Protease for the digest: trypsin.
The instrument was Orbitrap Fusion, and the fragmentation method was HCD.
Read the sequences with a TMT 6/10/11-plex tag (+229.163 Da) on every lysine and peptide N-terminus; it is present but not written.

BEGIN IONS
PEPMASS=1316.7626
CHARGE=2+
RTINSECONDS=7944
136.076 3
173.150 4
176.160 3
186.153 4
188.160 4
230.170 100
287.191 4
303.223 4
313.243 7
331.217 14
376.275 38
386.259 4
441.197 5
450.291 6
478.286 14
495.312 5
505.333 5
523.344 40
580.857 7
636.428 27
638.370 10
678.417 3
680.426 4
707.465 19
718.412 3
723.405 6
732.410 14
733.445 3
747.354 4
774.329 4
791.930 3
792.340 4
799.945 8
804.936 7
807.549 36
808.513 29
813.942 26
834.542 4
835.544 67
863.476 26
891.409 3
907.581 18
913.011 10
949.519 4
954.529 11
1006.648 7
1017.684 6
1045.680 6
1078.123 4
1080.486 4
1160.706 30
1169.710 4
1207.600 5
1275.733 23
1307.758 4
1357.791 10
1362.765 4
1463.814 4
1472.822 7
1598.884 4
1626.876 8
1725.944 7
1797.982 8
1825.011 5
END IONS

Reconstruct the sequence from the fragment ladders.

Precursor m/z 1316.7626, charge 2+, neutral mass 2631.511 Da.

y series read C-terminus first; origin at water plus a proton (19.018):
y1 376.275: +357.257 = K(+229.16)
y2 523.344: +147.069 = F
y3 636.428: +113.084 = L/I
y4 707.465: +71.037 = A
y5 808.513: +101.048 = T
y6 907.581: +99.068 = V
y7 1006.648: +99.067 = V
y8 1169.710: +163.062 = Y
y10 1357.791: +188.081 = a mass that would fit G + M, or S + T
y11 1472.822: +115.031 = D
y? 1797.982: +325.160 = an open gap
What is left from the last y ion to MH+: 834.54 = an open gap

Series: b; read from: N-terminus; start: a proton (1.007):
b1 331.217: +330.210 = T with the terminal +229.16
b2 478.286: +147.069 = F
b3 835.544: +357.258 = K(+229.16)
b5 1045.680: +210.136 = a mass that would fit L/I + P
b6 1160.706: +115.026 = D
b7 1275.733: +115.027 = D
b8 1362.765: +87.032 = S
b9 1463.814: +101.049 = T
b10 1626.876: +163.062 = Y
b11 1725.944: +99.068 = V
b12 1825.011: +99.067 = V

Combined: TFK[210.136]DDSTYVVTALFK. These steps give only the mass of each gap. Each L may be isoleucine.

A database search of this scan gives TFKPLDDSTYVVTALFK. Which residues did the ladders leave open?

The gap of 210.136 is PL, calculated 210.137.
Calculated mass 2631.513 Da; observed 2631.511 Da.

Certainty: 99%
Ion assignments: 136.076 [imm Y], 230.170 [intact tag], 303.223 [a1], 331.217 [b1], 376.275 [y1], 441.197 [internal-PLDD], 450.291 [a2], 478.286 [b2], 505.333 [y2-H2O], 523.344 [y2], 636.428 [y3], 707.465 [y4], 723.405 [b9-H2O 2+], 732.410 [b9 2+], 804.936 [b10-H2O 2+], 807.549 [a3], 808.513 [y5], 813.942 [b10 2+], 835.544 [b3], 863.476 [b11 2+], 907.581 [y6], 913.011 [b12 2+], 954.529 [b13-H2O 2+], 1006.648 [y7], 1017.684 [a5], 1045.680 [b5], 1078.123 [y15 2+], 1160.706 [b6], 1169.710 [y8], 1275.733 [b7], 1307.758 [precursor-H2O 2+], 1357.791 [y10], 1362.765 [b8], 1463.814 [b9], 1472.822 [y11], 1598.884 [a10], 1626.876 [b10], 1725.944 [b11], 1797.982 [y14], 1825.011 [b12]